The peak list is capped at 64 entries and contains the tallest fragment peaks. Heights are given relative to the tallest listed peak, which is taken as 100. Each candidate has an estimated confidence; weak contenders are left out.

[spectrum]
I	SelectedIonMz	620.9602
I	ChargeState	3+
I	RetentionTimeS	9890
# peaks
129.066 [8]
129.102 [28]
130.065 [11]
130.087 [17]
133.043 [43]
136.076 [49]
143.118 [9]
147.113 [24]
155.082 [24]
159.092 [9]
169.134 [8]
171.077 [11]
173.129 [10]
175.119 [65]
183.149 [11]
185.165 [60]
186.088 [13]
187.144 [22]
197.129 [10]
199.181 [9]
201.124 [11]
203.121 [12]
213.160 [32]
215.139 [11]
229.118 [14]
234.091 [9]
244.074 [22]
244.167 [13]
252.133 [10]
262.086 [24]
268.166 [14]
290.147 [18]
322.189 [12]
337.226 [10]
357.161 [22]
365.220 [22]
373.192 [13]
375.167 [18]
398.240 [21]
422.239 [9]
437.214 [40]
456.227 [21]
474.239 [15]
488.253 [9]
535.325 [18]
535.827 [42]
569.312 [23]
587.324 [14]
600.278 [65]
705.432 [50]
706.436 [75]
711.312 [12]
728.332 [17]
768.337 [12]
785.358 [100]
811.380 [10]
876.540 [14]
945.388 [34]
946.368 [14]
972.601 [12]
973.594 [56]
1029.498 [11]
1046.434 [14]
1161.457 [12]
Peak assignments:
mz,ion
175.119,y1
290.147,y2
437.214,y3
600.278,y4
728.332,y5
785.358,y6
945.388,y7
1046.434,y8
1161.457,y9
213.160,b2
373.192,b3
474.239,b4
587.324,b5
711.312,y5-17
768.337,y6-17
456.227,b4-18
569.312,b5-18
185.165,a2
186.088,int(GQ)
187.144,int(TI-28)
197.129,int(TI-18)
201.124,int(LD-28)
215.139,int(TI)
229.118,int(LD)
234.091,int(C[Carbamidomethyl]T-28)
244.074,int(C[Carbamidomethyl]T-18)
262.086,int(C[Carbamidomethyl]T)
357.161,int(C[Carbamidomethyl]TI-18)
375.167,int(C[Carbamidomethyl]TI)
488.253,int(C[Carbamidomethyl]TIL)
133.043,Imm-C(cam)
136.076,Imm-Y
Call: LVC[Carbamidomethyl]TILDTC[Carbamidomethyl]GQYFDR
Conf.: high
Other contenders: none
Modifications: carbamidomethylation on C3 and carbamidomethylation on C9; Formula: C80H125N21O26S2; Precursor mass error: +2.2 ppm; From protein: Regulator of nonsense transcripts 2 (UPF2, Q9HAU5); Species: Homo sapiens; Order not shown by the fragments: L1-V2

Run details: The sample was prepared from Homo sapiens. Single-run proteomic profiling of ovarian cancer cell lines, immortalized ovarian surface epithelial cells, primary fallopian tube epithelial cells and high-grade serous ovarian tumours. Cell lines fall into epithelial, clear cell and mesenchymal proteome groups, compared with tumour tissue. Conditions of this sample: material: cell line; strain: OVSAHO. Protease: trypsin. The fragmentation method was HCD.